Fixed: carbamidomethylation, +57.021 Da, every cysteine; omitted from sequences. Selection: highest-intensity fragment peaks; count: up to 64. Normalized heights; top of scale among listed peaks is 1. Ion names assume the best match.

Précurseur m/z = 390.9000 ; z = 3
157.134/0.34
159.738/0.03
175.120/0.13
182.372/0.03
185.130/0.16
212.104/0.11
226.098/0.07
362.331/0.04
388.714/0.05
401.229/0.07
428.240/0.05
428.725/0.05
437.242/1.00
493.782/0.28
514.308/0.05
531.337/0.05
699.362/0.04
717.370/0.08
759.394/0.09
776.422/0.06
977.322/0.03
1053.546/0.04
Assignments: 157.134 = a2, 175.120 = y1, 185.130 = b2, 212.104 = int PN, 388.714 = y6++, 401.229 = y3-NH3, 428.240 = y7-H2O++, 428.725 = y7-NH3++, 437.242 = y7++, 493.782 = y8++, 514.308 = y4-NH3, 531.337 = y4, 699.362 = int PNMISR, 759.394 = y6-NH3, 776.422 = y6
Match: ALIPNMISRR (almost certain, 99%)
PTMs: none; Molecular formula: C50H91N17O13S; Share of listed intensity explained: 89%; Backbone bonds with an ion: 5 of 9; Measured neutral mass: 1169.678 Da

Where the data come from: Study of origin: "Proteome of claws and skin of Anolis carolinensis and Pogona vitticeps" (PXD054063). Species listed for the study: Anolis carolinensis and Pogona vitticeps. The sample: material: back skin. Digestion: trypsin. How were the spectra acquired? On Orbitrap Exploris 480, using HCD.